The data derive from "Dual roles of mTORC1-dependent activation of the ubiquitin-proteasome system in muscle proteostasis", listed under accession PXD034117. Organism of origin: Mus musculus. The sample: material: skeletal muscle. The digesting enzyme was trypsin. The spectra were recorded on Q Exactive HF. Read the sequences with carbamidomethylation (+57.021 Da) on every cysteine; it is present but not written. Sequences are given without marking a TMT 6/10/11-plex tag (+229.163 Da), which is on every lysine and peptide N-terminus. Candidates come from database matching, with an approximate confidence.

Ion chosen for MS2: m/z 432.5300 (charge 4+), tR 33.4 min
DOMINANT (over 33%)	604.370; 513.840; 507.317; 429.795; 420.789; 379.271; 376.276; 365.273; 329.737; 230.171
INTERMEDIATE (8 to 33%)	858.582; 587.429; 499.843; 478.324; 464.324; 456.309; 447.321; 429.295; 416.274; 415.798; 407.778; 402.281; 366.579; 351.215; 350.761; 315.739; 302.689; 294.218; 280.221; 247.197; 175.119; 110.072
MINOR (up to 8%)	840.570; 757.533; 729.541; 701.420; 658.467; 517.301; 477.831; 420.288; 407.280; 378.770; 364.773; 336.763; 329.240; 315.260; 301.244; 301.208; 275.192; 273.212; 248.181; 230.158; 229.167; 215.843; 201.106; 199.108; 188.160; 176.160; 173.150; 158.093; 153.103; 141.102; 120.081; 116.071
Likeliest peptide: KAVTPAPPMK [0.99]
Modified residues: only the fixed ones
Elemental formula: C71[13C]12H142N15[15N]3O18S
Calculated monoisotopic mass: 1726.0784 Da
Explained intensity: 62%
Bond coverage: 9 of 9
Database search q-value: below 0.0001
Source protein: NADH dehydrogenase [ubiquinone] 1 alpha subcomplex subunit 7 (Ndufa7, Q9Z1P6)
Residues: 93-102
Neutral mass: 1726.091 Da
Order not fixed by the main ion series: none
Assigned peaks: 376.276 is y1; 507.317 is y2; 604.370 is y3; 302.689 is y3 2+; 701.420 is y4; 351.215 is y4 2+; 587.429 is b1; 294.218 is b1 2+; 658.467 is b2; 329.737 is b2 2+; 757.533 is b3; 379.271 is b3 2+; 858.582 is b4; 429.795 is b4 2+; 478.324 is b5 2+; 513.840 is b6 2+; 840.570 is b4-H2O; 420.789 is b4-H2O 2+; 729.541 is a3; 199.108 is int(TP); 230.171 is tag ion